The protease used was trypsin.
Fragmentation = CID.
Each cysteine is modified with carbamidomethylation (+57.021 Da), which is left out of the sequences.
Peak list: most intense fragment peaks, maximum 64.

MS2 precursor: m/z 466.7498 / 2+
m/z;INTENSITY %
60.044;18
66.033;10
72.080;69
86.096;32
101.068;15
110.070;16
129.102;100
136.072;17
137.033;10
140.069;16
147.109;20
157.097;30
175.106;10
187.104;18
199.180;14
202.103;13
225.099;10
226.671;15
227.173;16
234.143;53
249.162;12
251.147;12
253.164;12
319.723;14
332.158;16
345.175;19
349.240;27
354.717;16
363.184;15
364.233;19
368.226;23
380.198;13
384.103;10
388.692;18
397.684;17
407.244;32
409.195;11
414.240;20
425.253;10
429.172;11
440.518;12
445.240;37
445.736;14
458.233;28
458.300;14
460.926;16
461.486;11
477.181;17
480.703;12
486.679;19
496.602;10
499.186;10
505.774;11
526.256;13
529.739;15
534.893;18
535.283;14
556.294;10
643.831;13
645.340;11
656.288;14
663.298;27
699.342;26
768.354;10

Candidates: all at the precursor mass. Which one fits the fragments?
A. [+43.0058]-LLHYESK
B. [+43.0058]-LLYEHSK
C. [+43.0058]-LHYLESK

A, namely [+43.0058]-LLHYESK. The counts of b and y ions that match are 8 for A, 5 for B and 4 for C.

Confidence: fairly high, 90%
Fragment assignments:
| m/z | ion |
|---|---|
| 234.143 | y_2 +SK |
| 363.184 | y_3 +E |
| 526.256 | y_4 +Y |
| 663.298 | y_5 +H |
| 332.158 | y_5 2+ |
| 157.097 | b_1 +[+43.0058]-L |
| 407.244 | b_3 +LH |
| 699.342 | b_5 +YE |
| 345.175 | y_3-H2O |
| 768.354 | b_6-H2O |
| 129.102 | a_1 |
| 458.233 | p-NH3 2+ |
| 60.044 | S immonium |
| 86.096 | L/I immonium |
| 110.070 | H immonium |